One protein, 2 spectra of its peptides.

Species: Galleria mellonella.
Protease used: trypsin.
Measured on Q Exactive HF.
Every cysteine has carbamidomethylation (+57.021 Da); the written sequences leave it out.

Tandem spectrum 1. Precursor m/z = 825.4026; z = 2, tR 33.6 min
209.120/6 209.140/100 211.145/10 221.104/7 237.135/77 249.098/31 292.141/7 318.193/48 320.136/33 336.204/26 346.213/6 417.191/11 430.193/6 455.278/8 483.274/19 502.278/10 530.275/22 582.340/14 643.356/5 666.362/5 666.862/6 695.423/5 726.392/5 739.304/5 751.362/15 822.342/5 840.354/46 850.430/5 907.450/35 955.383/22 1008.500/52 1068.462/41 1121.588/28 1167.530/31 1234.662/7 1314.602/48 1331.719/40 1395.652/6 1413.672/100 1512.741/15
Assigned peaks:
* 209.140 = a2+
* 237.135 = b2+
* 318.193 = b3-H2O+
* 336.204 = b3+
* 346.213 = internal-VVF
* 455.278 = a4+
* 483.274 = b4+
* 582.340 = b5+
* 695.423 = b6+
* 739.304 = y7+
* 822.342 = y8-H2O+
* 840.354 = y8+
* 955.383 = y9+
* 1068.462 = y10+
* 1167.530 = y11+
* 1314.602 = y12+
* 1395.652 = y13-H2O+
* 1413.672 = y13+
* 1512.741 = y14+
Leading candidate: HVVFVLDTSGSMSDR (confidence 99%)

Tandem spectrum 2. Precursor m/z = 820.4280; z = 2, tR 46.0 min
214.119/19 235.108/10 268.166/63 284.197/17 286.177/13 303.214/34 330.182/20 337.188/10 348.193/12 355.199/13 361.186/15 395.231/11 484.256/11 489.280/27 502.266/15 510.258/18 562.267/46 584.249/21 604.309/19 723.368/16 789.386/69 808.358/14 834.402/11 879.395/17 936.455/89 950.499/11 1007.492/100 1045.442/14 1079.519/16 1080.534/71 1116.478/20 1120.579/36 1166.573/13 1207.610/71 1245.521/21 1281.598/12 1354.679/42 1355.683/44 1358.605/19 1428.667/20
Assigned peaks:
* 235.108 = internal-FS
* 268.166 = b3-H2O+
* 286.177 = b3+
* 303.214 = y2+
* 330.182 = internal-IFS-H2O
* 348.193 = internal-IFS
* 489.280 = y4+
* 502.266 = b5-H2O+
* 604.309 = y5+
* 789.386 = y7+
* 936.455 = y8+
* 1007.492 = y9+
* 1120.579 = y10+
* 1207.610 = y11+
* 1354.679 = y12+
* 1355.683 = y12+ 13C
Leading candidate: ATIFSLAFGQDADRK (confidence 99%)
Probable second peptide in the scan: NVFDSEVQNVDFTK (2+), giving b2+ 214.119, b3+ 361.186, y3+ 395.231, y4+ 510.258, y6+ 723.368, y8+ 950.499, y10+ 1166.573, y11+ 1281.598, y12+ 1428.667

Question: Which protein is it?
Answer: Inter-alpha-trypsin inhibitor heavy chain H4-like isoform X1 (LOC113522488, A0A6J3CFW0).

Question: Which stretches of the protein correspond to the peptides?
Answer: HVVFVLDTSGSMSDR (338-352), ATIFSLAFGQDADRK (541-555).

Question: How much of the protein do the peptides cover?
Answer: Coverage = 30/995 residues = 3%.